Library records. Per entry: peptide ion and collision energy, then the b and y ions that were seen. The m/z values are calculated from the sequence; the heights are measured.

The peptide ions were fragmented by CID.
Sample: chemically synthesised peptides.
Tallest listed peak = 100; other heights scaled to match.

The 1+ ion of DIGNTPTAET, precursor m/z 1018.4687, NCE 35
501.230;6 (b5), 518.246;88 (y5), 619.293;16 (y6), 699.331;6 (b7), 733.336;4 (y7), 770.368;46 (b8)
790.358;31 (y8), 899.411;100 (b9), 903.442;4 (y9)

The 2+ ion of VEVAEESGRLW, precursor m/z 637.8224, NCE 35
205.097;36 (y1), 229.118;33 (b2), 318.181;40 (y2), 328.187;19 (b3), 374.193;2 (y6^2+), 399.224;15 (b4)
438.714;4 (y7^2+), 474.282;19 (y3), 479.235;49 (b9^2+), 523.767;32 (y9^2+), 528.266;25 (b5), 531.304;47 (y4)
535.777;60 (b10^2+), 588.288;5 (y10^2+), 618.336;55 (y5), 657.309;18 (b6), 744.341;15 (b7), 747.378;51 (y6)
801.362;7 (b8), 876.421;40 (y7), 947.458;42 (y8), 957.464;68 (b9), 1046.526;39 (y9), 1070.548;100 (b10)

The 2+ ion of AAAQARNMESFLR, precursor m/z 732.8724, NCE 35
214.119;2 (b3), 288.203;5 (y2), 342.177;3 (b4), 413.214;3 (b5), 435.271;6 (y3), 472.224;3 (b9^2+)
515.740;7 (b10^2+), 522.303;89 (y4), 526.769;3 (y8^2+), 562.287;6 (y9^2+), 569.315;13 (b6), 589.275;4 (b11^2+)
626.317;8 (y10^2+), 645.817;4 (b12^2+), 651.346;16 (y5), 661.835;6 (y11^2+), 683.358;7 (b7), 697.354;8 (y12^2+)
782.387;17 (y6), 814.399;10 (b8), 896.429;39 (y7), 943.441;100 (b9), 1030.474;16 (b10), 1123.568;2 (y9)
1177.542;31 (b11), 1290.626;43 (b12)

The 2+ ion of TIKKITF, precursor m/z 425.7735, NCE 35
166.086;10 (y1), 215.139;21 (b2), 267.134;9 (y2), 318.708;7 (y5^2+), 343.234;9 (b3), 375.250;14 (y6^2+)
380.218;3 (y3), 471.329;19 (b4), 508.313;22 (y4), 584.413;10 (b5), 636.408;100 (y5), 685.461;11 (b6)

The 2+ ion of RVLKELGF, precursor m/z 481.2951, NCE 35
166.086;52 (y1), 223.108;47 (y2), 249.182;2 (b4^2+), 256.177;10 (b2), 297.168;9 (y5^2+), 313.703;19 (b5^2+)
336.192;19 (y3), 353.710;8 (y6^2+), 369.261;76 (b3), 370.245;100 (b6^2+), 398.756;52 (b7^2+), 403.245;2 (y7^2+)
465.234;4 (y4), 497.356;74 (b4), 593.329;11 (y5), 626.398;75 (b5), 706.413;4 (y6), 739.482;60 (b6)
796.504;33 (b7), 805.482;6 (y7)

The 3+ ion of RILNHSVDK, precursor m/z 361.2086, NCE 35
147.113;14 (y1), 293.153;6 (y5^2+), 317.693;19 (b5^2+), 350.175;100 (y6^2+), 383.277;3 (b3), 410.743;6 (b7^2+)
448.240;19 (y4), 468.257;92 (b8^2+), 497.319;14 (b4)

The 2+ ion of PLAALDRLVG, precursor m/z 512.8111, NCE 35
175.108;2 (y2), 211.144;16 (b2), 282.181;13 (b3), 353.218;11 (b4), 369.219;9 (b7^2+), 425.761;56 (b8^2+)
444.293;4 (y4), 464.285;2 (y9^2+), 466.302;10 (b5), 475.295;100 (b9^2+), 559.320;19 (y5), 581.329;4 (b6)
672.404;23 (y6), 737.430;5 (b7), 743.441;22 (y7), 814.478;63 (y8), 850.515;29 (b8), 927.562;5 (y9)

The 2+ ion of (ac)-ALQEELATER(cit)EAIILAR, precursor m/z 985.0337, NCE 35
359.240;52 (y3), 471.790;2 (y8^2+), 472.324;100 (y4), 484.240;13 (b4), 585.408;34 (y5), 613.283;53 (b5)
656.445;18 (y6), 657.315;12 (b11^2+), 726.367;65 (b6), 785.488;25 (y7), 797.404;39 (b7), 807.938;3 (y14^2+)
862.459;4 (b15^2+), 871.968;27 (y15^2+), 898.452;28 (b8), 928.510;18 (y16^2+), 942.573;43 (y8), 1027.494;4 (b9)
1071.616;28 (y9), 1172.663;52 (y10), 1243.700;23 (y11), 1313.622;12 (b11), 1356.785;14 (y12), 1384.659;55 (b12)
1497.743;57 (b13), 1610.827;34 (b14), 1614.870;8 (y14), 1794.948;8 (b16)

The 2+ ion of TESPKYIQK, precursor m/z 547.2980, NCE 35
231.098;15 (b2), 275.171;3 (y2), 318.130;6 (b3), 340.211;2 (y5^2+), 388.255;8 (y3), 410.216;2 (b7^2+)
415.182;3 (b4), 432.253;100 (y7^2+), 474.245;3 (b8^2+), 496.774;6 (y8^2+), 551.319;2 (y4), 679.414;3 (y5)
706.341;3 (b6), 776.466;35 (y6), 819.425;9 (b7), 863.499;40 (y7), 947.483;10 (b8)

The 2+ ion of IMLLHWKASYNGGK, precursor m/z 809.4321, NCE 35
245.132;5 (b2), 261.156;5 (y3), 358.216;18 (b3), 375.199;6 (y4), 461.770;1 (b7^2+), 471.300;5 (b4)
497.289;2 (b8^2+), 505.756;5 (y9^2+), 538.262;11 (y5), 540.805;2 (b9^2+), 574.286;34 (y10^2+), 608.359;36 (b5)
625.294;28 (y6), 630.828;26 (y11^2+), 679.358;15 (b11^2+), 687.370;28 (y12^2+), 696.331;57 (y7), 707.869;6 (b12^2+)
736.379;12 (b13^2+), 752.890;28 (y13^2+), 794.438;54 (b6), 824.426;47 (y8), 922.533;17 (b7), 993.570;20 (b8)
1010.505;100 (y9), 1080.602;7 (b9), 1147.564;61 (y10), 1243.666;9 (b10), 1260.648;15 (y11), 1357.708;7 (b11)
1373.732;7 (y12), 1414.730;2 (b12), 1471.751;3 (b13)

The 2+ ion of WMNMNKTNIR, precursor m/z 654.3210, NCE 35
288.203;6 (y2), 318.127;15 (b2), 373.219;2 (y6^2+), 402.246;17 (y3), 403.178;4 (b6^2+), 432.170;23 (b3)
438.740;4 (y7^2+), 495.761;100 (y8^2+), 503.294;64 (y4), 561.281;70 (y9^2+), 563.211;11 (b4), 567.265;6 (b9^2+)
631.389;47 (y5), 677.253;6 (b5), 745.432;64 (y6), 805.348;6 (b6), 876.472;43 (y7), 906.396;4 (b7)
990.515;96 (y8), 1020.439;4 (b8), 1121.555;9 (y9), 1133.523;13 (b9)